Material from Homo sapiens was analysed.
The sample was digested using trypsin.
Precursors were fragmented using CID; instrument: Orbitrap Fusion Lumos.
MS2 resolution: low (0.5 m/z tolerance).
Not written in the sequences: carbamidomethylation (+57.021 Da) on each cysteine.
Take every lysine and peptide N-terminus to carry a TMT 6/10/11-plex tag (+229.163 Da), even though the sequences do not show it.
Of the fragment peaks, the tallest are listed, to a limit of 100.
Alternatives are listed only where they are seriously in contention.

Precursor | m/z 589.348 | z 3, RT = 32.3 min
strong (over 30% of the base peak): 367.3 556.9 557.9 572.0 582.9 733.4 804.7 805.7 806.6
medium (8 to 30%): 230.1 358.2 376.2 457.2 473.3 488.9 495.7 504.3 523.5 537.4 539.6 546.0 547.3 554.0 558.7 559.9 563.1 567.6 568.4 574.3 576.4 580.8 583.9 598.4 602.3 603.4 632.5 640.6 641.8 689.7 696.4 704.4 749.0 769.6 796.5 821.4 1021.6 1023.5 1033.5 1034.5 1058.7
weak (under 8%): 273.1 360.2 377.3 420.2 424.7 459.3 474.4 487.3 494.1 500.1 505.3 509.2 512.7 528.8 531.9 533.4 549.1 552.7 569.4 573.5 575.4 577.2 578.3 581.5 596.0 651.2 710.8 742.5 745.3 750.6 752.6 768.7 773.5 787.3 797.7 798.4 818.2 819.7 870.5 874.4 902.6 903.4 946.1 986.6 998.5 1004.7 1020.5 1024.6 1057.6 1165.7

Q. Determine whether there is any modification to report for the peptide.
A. No, none to report.

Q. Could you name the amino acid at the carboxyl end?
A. K, lysine.

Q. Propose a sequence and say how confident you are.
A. ASVDSTQDKK, high

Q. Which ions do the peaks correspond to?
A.
m/z 367.3: y2(2+)
m/z 582.9: y6(2+)
m/z 733.4: y2 or y9(2+)
m/z 602.3: b4
m/z 1033.5: b8
m/z 376.2: y1
m/z 603.4: b4 iso1
m/z 539.6: y5(2+)
m/z 488.9: y4(2+)
m/z 1034.5: b8 iso1
m/z 640.6: y7(2+)
m/z 487.3: b3
m/z 273.1: a1
m/z 459.3: a3

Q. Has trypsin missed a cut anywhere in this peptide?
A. 1 left uncut: after K9.

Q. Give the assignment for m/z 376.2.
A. The signal at m/z 376.2 corresponds to y1, namely the last residue (K), charge 1+.

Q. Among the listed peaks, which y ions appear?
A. y1, y2, y4, y5, y6 and y7.

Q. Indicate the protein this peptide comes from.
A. Ankyrin repeat domain-containing protein 11 (ANKRD11, Q6UB99), residues 1224 to 1233.